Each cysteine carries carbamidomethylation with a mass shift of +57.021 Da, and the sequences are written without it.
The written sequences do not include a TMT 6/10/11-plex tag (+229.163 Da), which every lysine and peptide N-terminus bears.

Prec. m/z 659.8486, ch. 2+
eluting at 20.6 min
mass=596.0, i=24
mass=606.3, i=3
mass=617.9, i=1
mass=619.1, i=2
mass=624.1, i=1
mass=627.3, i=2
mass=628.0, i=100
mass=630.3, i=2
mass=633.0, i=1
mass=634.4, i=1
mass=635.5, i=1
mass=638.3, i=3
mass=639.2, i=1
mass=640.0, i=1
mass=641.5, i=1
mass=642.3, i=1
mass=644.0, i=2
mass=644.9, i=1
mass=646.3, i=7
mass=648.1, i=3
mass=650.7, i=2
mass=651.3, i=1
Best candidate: M[Oxidation]QSFGM[Oxidation]K
Posterior probability: 60%
Lower-ranked matches: n/a
Neutral mass: 1317.683 Da
Fragment ions: no assignments

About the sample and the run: Organism(s): Homo sapiens. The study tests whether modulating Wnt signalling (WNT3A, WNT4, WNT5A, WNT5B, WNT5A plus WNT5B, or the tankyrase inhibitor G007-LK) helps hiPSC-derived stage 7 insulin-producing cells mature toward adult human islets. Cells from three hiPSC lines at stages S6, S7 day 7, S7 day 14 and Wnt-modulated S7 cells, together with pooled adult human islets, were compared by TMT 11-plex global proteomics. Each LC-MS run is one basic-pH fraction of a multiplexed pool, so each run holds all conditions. Sample details: run type: fraction series; material: hiPSC-derived pancreatic endocrine cells and adult pancreatic islets (mixed in TMT pool); extract: basic pH reversed-phase peptide fraction. Enzymatic digestion was performed using trypsin. Instrument used: Orbitrap Fusion. Fragmentation used: CID. Fragments were measured at unit resolution, so match them within 0.5 m/z.